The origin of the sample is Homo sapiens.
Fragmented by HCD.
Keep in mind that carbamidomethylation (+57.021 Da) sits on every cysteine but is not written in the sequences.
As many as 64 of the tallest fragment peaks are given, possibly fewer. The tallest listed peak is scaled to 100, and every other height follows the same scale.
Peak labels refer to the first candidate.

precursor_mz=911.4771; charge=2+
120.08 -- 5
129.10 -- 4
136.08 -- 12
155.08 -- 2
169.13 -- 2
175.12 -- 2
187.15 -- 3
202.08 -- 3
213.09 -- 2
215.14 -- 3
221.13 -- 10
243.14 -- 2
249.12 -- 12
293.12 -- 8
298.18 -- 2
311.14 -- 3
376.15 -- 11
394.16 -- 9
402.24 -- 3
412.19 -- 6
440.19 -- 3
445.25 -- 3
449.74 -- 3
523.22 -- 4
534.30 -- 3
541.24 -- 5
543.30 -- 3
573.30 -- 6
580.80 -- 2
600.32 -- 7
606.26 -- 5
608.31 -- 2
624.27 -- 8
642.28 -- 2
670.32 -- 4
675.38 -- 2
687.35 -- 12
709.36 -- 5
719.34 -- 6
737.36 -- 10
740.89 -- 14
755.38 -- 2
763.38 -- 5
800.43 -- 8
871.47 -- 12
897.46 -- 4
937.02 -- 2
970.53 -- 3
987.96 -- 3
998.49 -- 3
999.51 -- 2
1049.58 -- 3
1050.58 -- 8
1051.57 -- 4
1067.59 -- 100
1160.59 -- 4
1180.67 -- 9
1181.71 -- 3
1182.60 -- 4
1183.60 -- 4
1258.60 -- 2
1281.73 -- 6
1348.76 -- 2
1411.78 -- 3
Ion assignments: 402.24 y4, 573.30 y6, 687.35 y7, 800.43 y8, 871.47 y9, 970.53 y10, 1067.59 y11, 534.30 y11(2+), 1180.67 y12, 1281.73 y13, 249.12 b2, 412.19 b3, 541.24 b4, 642.28 b5, 755.38 b6, 129.10 y1-18, 670.32 y7-17, 1049.58 y11-18, 523.22 b4-18, 624.27 b5-18, 737.36 b6-18, 221.13 a2, 155.08 int GP, 187.15 int TL-28, 215.14 int TL, 293.12 int YE, 311.14 int FY, 376.15 int YET-18, 394.16 int YET, 440.19 int FYE, 120.08 imm. F, 136.08 imm. Y
Rank 1: TFYETLPVAINGNGPTK
Confidence: 99%
Other contenders: nothing close
Modifications: none | Matched intensity: 72% | Cleavages seen: 11 of 16 | Observed mass: 1820.940 Da | Residues whose order the peaks leave open: T1-F2, G12-N13, G14-K17